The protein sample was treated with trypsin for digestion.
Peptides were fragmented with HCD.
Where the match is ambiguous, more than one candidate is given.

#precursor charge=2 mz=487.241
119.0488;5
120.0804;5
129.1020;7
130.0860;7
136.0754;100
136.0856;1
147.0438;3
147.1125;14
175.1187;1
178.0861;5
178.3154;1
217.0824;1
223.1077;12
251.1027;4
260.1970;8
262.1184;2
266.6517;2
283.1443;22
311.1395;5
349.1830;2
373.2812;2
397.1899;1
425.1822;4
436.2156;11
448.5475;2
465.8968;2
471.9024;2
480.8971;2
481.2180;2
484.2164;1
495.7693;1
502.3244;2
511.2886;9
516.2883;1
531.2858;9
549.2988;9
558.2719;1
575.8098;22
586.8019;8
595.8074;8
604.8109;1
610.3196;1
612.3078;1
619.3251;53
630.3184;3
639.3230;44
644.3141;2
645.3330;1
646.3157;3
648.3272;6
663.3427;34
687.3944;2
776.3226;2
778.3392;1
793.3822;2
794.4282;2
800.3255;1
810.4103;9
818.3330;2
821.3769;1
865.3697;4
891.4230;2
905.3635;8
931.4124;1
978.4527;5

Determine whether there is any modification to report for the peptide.
No, none to report.

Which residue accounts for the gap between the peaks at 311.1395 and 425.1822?
The residue mass of asparagine (N) is 114.0429, which matches the gap of 114.0427.

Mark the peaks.
175.1187 → y1 +R
349.1830 → y3 +SS
436.2156 → y4 +S
549.2988 → y5 +L
663.3427 → y6 +N
810.4103 → y7 +F
311.1395 → b2 +YF
425.1822 → b3 +N
531.2858 → y5-H2O
645.3330 → y6-H2O
646.3157 → y6-NH3
793.3822 → y7-NH3
283.1443 → a2
397.1899 → a3
262.1184 → FN internal
120.0804 → imm F
136.0754 → imm Y

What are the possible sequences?
#1 YFNLSSSR [almost certain, 99%]

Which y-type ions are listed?
y1, y3, y4, y5, y6 and y7.

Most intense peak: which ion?
The peak at m/z 136.0754 is the ion imm Y, which here means the immonium ion of tyrosine.

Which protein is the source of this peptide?
BY PROTMAP: gi|472587037|gb|EMS24536.1| pseudouridine synthase [Rhodosporidium toruloides NP11] (FGENESH: predicted gene_2.358, A0A0K3C8Y5, Rhodotorula toruloides), residues 321 to 328; number of other genes with the same peptide: 3.